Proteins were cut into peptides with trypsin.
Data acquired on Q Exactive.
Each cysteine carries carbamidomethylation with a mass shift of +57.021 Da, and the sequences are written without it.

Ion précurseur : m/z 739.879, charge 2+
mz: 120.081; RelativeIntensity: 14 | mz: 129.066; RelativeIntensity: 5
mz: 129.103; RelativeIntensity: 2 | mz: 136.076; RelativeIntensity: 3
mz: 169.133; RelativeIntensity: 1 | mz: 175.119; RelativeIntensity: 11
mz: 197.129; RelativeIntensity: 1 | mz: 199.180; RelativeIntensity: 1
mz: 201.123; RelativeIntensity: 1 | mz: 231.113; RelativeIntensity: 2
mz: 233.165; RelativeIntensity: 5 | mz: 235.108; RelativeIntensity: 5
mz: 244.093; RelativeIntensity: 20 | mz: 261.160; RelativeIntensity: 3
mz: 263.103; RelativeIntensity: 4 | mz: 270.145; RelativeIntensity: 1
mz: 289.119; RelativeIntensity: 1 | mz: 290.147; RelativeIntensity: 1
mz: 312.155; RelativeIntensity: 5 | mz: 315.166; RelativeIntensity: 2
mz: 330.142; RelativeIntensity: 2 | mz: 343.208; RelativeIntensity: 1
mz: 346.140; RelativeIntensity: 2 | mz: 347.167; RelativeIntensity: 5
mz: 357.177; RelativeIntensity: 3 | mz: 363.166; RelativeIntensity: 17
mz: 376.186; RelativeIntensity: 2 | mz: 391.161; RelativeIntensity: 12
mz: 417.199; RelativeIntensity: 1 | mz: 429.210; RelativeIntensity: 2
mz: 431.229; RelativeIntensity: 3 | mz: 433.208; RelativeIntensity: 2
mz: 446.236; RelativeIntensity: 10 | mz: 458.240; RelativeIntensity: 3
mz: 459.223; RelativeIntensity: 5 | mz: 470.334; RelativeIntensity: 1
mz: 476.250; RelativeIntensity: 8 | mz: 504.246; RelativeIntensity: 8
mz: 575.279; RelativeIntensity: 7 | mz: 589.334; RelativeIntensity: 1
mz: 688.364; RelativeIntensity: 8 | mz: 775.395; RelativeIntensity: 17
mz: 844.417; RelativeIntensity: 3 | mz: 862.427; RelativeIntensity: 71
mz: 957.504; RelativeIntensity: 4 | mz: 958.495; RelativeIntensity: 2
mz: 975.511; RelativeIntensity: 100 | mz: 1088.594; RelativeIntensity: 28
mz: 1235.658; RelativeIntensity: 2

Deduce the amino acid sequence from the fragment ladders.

Since the precursor at m/z 739.879 has charge 2+, its neutral mass is 1477.743 Da.

y ladder, starting at 19.018 for water plus a proton, read from the C-terminus:
y1 175.119: +156.101 = R
y2 290.147: +115.028 = D
y3 347.167: +57.020 = G
y4 446.236: +99.069 = V
y5 575.279: +129.043 = E
y6 688.364: +113.085 = L/I
y7 775.395: +87.031 = S
y8 862.427: +87.032 = S
y9 975.511: +113.084 = L/I
y10 1088.594: +113.083 = L/I
y11 1235.658: +147.064 = F
Step from the last y ion to MH+: 243.09 = a gap consistent with D + Q, or E + N, or G + W

b-ion ladder, read starting at the N-terminus, from a single proton (1.007):
b(n) 129.066: +128.059 = a gap consistent with Q, or A + G
b(n) 244.093: +115.027 = D
b(n) 391.161: +147.068 = F
b(n) 504.246: +113.085 = L/I

Reading, N- to C-terminus: [128.059 Da]DFLLSSLEVGDR (unresolved stretches are given as masses). I and L are not distinguished.

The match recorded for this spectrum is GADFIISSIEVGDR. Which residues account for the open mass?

Gap 128.059 -> GA (128.059)
Calculated mass 1477.741 Da; observed 1477.743 Da.

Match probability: 99%
Matched peaks: immonium F 120.081; b(2) 129.066; y(1) 175.119; int. IS 201.123; int. FI-CO 233.165; int. DF-CO 235.108; b(3) 244.093; int. FI 261.160; int. DF 263.103; y(2) 290.147; y(3)-NH3 330.142; y(3) 347.167; a(4) 363.166; int. DFI 376.186; b(4) 391.161; int. SSIE 417.199; y(4)-NH3 429.210; y(4) 446.236; a(5) 476.250; b(5) 504.246; y(5) 575.279; y(6) 688.364; y(7) 775.395; y(8)-H2O 844.417; y(8) 862.427; y(9)-H2O 957.504; y(9) 975.511; y(10) 1088.594; y(11) 1235.658